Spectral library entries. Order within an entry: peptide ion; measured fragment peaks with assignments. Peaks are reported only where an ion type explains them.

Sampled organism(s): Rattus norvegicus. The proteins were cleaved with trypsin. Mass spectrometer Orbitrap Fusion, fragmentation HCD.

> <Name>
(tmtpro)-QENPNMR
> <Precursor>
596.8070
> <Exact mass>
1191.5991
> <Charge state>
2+
m/z	INTENSITY	annotation
157.108	7	y(1)-H2O+
158.092	28	y(1)-NH3+
175.119	100	y(1)+
289.133	18	y(2)-NH3+
305.214	21	tag ion
306.159	16	y(2)+
326.146	7	NPN internal
343.143	19	PNM internal
403.176	24	y(3)-NH3+
405.279	11	a(1)+
433.273	43	b(1)+
500.228	49	y(4)-NH3+
517.255	56	y(4)+
534.321	10	a(2)+
562.315	46	b(2)+
614.271	28	y(5)-NH3+
631.298	89	y(5)+
648.363	9	a(3)+
676.358	73	b(3)+
742.328	5	y(6)-H2O+
760.340	20	y(6)+
887.452	19	b(5)+
Match confidence: 95%

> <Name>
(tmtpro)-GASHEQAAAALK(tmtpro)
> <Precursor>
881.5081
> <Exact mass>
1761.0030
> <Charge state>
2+
m/z	INTENSITY	annotation
267.109	6	HE internal
305.214	28	tag ion
362.236	32	b(1)+
405.278	16	a(2)+
433.273	41	b(2)+
451.320	100	y(1)+
457.736	14	b(6)++
466.205	3	HEQA internal
482.199	5	SHEQ internal
492.310	10	a(3)+
493.255	16	b(7)++
502.294	4	b(3)-H2O+
520.305	44	b(3)+
528.773	19	b(8)++
564.292	15	b(9)++
564.404	52	y(2)+
599.810	9	b(10)++
621.859	3	y(9)++
629.369	35	a(4)+
635.441	48	y(3)+
639.353	9	b(4)-H2O+
657.364	56	b(4)+
706.478	45	y(4)+
758.411	15	a(5)+
777.515	40	y(5)+
786.406	65	b(5)+
848.551	30	y(6)+
872.503	14	precursor-H2O++
886.471	13	a(6)+
914.465	68	b(6)+
957.506	15	a(7)+
959.584	6	y(7)-NH3+
967.489	3	b(7)-H2O+
976.610	23	y(7)+
985.501	62	b(7)+
1028.544	7	a(8)+
1038.528	3	b(8)-H2O+
1056.538	58	b(8)+
1087.647	3	y(8)-H2O+
1099.577	4	a(9)+
1105.653	20	y(8)+
1127.576	56	b(9)+
1170.617	4	a(10)+
1198.613	42	b(10)+
1242.713	11	y(9)+
1311.698	23	b(11)+
1329.735	8	y(10)+
1400.783	3	y(11)+
Match confidence: 99%